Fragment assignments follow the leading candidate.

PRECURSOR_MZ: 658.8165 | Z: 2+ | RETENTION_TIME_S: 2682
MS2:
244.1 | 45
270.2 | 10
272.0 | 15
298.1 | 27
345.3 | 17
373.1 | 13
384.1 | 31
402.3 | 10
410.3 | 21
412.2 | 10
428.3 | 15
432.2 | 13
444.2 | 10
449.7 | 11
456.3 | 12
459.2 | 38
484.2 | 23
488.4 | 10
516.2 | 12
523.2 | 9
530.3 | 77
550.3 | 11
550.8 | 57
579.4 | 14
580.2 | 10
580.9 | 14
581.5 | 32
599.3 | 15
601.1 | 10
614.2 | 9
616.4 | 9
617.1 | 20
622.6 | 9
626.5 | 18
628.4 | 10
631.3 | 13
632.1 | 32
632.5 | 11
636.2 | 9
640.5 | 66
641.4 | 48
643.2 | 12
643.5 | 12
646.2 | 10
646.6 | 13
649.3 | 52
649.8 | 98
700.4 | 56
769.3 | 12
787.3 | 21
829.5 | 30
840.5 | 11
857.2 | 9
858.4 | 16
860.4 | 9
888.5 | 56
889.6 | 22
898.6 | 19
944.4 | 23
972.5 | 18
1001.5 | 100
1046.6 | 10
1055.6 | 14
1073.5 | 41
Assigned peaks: {"y11": 1001.5, "prec-H2O++": 649.8, "y6": 530.3, "y12++": 550.8, "y8": 700.4, "y2": 244.1, "b12": 1073.5, "y5": 459.2, "y4-H2O": 384.1, "y9": 829.5, "b3-H2O": 298.1, "y10": 944.4, "b8": 787.3, "b6": 617.1, "b11": 972.5, "y3": 345.3, "b9": 858.4, "b4": 373.1, "b8-H2O": 769.3, "y4": 402.3, "a7": 646.2}
Rank 1: DTVGDEGLAGGTPK 99%
Formula: C54H89N15O23; Monoisotopic mass: 1315.6256 Da; Precursor error: -5.4 ppm; Backbone bonds with an ion: 10 of 13; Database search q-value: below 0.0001; From protein: Uncharacterized protein (AB1Y20_019421, A0AB34JUE8); Protein positions: 76-89; Measured neutral mass: 1315.618 Da; Stretches of unproven order: D1-T2, G7-L8, P13-K14

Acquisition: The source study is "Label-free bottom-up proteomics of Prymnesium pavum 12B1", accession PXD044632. The sample was sourced from Prymnesium parvum. Experimental condition: strain: 12B1; material: lyophilized cell pellet; extract: tryptic peptides (urea/SDS lysate). Proteins were subjected to digestion with trypsin. The spectra come from Orbitrap Fusion, and fragmentation was by CID. Low-resolution MS/MS; allow 0.5 m/z on fragment masses.